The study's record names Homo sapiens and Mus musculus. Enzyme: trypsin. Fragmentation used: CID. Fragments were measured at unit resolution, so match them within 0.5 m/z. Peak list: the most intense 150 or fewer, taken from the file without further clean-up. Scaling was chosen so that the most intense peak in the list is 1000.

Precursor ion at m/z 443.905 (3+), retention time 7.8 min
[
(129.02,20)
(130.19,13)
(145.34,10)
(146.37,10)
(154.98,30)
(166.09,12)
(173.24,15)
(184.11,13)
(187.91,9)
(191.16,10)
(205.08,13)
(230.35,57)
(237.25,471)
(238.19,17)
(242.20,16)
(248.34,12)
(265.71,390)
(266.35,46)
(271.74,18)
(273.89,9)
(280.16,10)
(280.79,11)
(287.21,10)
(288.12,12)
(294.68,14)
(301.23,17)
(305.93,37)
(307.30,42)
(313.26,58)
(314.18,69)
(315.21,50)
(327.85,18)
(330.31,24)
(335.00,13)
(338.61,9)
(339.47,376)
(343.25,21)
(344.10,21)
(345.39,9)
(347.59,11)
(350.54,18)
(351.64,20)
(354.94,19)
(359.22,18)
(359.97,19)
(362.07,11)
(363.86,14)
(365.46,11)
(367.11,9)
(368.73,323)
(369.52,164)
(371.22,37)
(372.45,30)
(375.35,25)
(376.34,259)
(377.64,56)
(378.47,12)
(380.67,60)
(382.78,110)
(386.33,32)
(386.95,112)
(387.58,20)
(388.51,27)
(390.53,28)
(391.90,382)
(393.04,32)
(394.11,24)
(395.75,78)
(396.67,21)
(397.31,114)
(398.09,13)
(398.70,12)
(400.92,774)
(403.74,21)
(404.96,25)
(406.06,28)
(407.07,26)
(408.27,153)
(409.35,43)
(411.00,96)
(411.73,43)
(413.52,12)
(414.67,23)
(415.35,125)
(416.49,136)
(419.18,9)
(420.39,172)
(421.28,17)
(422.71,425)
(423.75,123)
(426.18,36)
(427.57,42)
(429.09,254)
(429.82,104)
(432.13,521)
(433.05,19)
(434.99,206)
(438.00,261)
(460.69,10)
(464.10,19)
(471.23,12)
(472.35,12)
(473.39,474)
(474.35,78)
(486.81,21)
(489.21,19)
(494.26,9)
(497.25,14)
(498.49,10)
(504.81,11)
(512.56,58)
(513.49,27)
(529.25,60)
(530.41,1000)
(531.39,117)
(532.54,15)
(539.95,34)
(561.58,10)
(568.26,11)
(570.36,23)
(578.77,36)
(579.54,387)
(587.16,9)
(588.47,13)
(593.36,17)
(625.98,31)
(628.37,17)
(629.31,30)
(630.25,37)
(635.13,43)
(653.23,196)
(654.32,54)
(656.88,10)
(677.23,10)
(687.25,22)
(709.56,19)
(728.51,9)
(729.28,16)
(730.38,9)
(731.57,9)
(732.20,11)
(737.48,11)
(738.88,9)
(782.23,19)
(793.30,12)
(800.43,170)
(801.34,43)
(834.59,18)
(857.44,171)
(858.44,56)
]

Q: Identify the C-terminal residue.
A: Lysine (K)

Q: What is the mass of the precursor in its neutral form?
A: It is 1328.693 Da, since (m/z − 1.00728) × 3 gives that value.

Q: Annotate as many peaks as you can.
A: [(376.34, "y1 +K[+229.1629]"), (473.39, "y2 +P"), (237.25, "y2++"), (530.41, "y3 +G"), (265.71, "y3++"), (339.47, "y4++ +M[+15.9949]"), (395.75, "y5++ +I"), (579.54, "y8++ +THE"), (653.23, "b6"), (800.43, "b7 +M[+15.9949]"), (400.92, "b7++"), (857.44, "b8 +G"), (429.09, "b8++"), (391.90, "b7-H2O++"), (386.95, "y8+++ or y5-H2O++"), (420.39, "b8-H2O++ or y9+++"), (438.00, "prec-H2O+++"), (474.35, "y2 M+1"), (531.39, "y3 M+1"), (654.32, "b6 M+1"), (801.34, "b7 M+1"), (858.44, "b8 M+1")]

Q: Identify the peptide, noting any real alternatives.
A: ATTHEIM[+15.9949]GPK[+229.1629]
Reliability: high, 99%

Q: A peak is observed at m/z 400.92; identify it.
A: You are looking at b7++ at m/z 400.92, which corresponds to the first 7 residues (ATTHEIM), charge 2+.

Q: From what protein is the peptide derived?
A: Phosphatidylinositol-binding clathrin assembly protein (PICALM, Q13492, Homo sapiens), residues 29 to 38 (other genes whose proteins hold it: 1).

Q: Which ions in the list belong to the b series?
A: b6, b7 and b8.